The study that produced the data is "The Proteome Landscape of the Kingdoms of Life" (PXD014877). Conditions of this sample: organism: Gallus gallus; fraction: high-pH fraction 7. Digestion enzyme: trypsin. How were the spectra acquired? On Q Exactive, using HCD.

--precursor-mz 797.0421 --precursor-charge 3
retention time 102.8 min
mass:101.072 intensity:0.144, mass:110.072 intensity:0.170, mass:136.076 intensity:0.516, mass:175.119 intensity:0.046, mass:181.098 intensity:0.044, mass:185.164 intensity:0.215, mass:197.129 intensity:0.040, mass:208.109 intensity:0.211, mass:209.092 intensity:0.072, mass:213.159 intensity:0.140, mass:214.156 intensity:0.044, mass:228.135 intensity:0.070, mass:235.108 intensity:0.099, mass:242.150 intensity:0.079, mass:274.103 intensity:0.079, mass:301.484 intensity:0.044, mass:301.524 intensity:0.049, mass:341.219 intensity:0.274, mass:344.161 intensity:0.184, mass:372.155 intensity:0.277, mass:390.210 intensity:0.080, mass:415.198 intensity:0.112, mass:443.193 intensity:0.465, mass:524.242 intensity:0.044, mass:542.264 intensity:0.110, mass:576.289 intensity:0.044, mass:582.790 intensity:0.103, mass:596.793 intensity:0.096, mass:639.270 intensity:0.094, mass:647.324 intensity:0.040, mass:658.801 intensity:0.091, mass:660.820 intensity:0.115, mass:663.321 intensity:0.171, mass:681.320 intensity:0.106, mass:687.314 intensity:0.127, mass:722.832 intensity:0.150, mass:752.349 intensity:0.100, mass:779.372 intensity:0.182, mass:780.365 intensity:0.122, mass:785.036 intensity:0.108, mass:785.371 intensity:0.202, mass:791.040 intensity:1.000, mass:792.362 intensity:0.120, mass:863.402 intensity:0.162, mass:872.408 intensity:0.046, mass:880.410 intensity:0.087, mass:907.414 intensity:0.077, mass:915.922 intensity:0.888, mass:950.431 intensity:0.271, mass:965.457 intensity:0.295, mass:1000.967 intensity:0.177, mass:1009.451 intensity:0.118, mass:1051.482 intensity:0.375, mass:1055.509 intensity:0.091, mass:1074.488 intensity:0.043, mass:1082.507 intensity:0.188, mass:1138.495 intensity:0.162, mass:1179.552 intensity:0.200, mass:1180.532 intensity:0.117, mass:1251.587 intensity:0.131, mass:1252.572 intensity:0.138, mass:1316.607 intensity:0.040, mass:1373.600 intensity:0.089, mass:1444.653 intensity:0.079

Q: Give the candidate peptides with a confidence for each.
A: {"QPYAVSE(+57.02)LAGHQTSAESWGTGR": "fairly confident"}

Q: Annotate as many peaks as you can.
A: 101.072 = a1, 110.072 = Imm-H, 136.076 = Imm-Y, 175.119 = y1, 208.109 = b2-18, 209.092 = b2-17, 235.108 = internal YA, 242.150 = internal LAG, 274.103 = internal SE(+57.02), 372.155 = b3-17, 390.210 = y4, 443.193 = b4-17, 542.264 = b5-17, 576.289 = y5, 596.793 = b11-18(2+), 658.801 = y12(2+), 660.820 = b12-18(2+), 663.321 = y6, 687.314 = y13(2+), 722.832 = y14(2+), 779.372 = y15(2+), 791.040 = parent-18(3+), 792.362 = y7, 863.402 = y8, 872.408 = y16(2+), 907.414 = b17(2+), 915.922 = y17(2+), 950.431 = y9, 965.457 = y18(2+), 1000.967 = y19(2+), 1051.482 = y10, 1055.509 = b10-18, 1082.507 = y20(2+), 1179.552 = y11, 1316.607 = y12, 1444.653 = y14

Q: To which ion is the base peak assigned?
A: The peak at m/z 791.040 is parent-18(3+): the whole peptide after loss of water.

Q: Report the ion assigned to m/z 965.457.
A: What appears at m/z 965.457 is y18(2+), namely the last 18 residues (VSELAGHQTSAESWGTGR), charge 2+.

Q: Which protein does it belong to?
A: Large ribosomal subunit protein uL4 (RPL4, P36578, Homo sapiens), residues 50 to 71 (not unique: other genes encoding it, 10).

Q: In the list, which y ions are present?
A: y1, y4, y5, y6, y7, y8, y9, y10, y11, y12, y13, y14, y15, y16, y17, y18, y19 and y20.